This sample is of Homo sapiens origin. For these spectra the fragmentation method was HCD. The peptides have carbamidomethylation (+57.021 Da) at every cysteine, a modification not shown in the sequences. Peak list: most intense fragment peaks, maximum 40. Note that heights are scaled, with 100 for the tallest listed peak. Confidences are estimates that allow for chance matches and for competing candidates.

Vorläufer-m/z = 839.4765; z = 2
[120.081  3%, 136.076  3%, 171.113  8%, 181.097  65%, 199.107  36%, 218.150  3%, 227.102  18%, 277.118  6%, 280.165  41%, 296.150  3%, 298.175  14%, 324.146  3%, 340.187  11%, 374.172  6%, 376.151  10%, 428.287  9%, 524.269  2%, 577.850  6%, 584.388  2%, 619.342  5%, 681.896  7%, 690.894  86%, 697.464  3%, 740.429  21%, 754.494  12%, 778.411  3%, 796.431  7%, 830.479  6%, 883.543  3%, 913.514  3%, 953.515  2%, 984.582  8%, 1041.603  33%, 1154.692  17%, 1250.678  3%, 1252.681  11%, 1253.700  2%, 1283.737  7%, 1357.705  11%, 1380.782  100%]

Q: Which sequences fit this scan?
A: PTVPELGTEGLRPLAK - 99%

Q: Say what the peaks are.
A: 1380.782 y13; 690.894 y13++; 181.097 b2-H2O; 280.165 b3-H2O; 199.107 b2; 1041.603 y10; 740.429 y14++; 227.102 int(PE); 1154.692 y11; 298.175 b3; 754.494 y7; 340.187 int(PEL); 428.287 y4; 171.113 a2; 984.582 y9; 681.896 y13-H2O++; 1283.737 y12; 830.479 precursor-H2O++; 577.850 y11++; 619.342 b6-H2O; 1250.678 b12; 883.543 y8; 218.150 y2; 697.464 y6; 524.269 b5; 584.388 y5

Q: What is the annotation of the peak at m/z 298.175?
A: m/z 298.175, ion b3, the first 3 residues (PTV), charge 1+.

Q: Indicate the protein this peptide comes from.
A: Isochorismatase domain-containing protein 2 (ISOC2, Q96AB3), residues 67 to 82.

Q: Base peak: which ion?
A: m/z 1380.782 is assigned as y13, that is, the last 13 residues (PELGTEGLRPLAK), charge 1+.

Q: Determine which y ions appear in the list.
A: y2, y4, y5, y6, y7, y8, y9, y10, y11, y12, y13 and y14.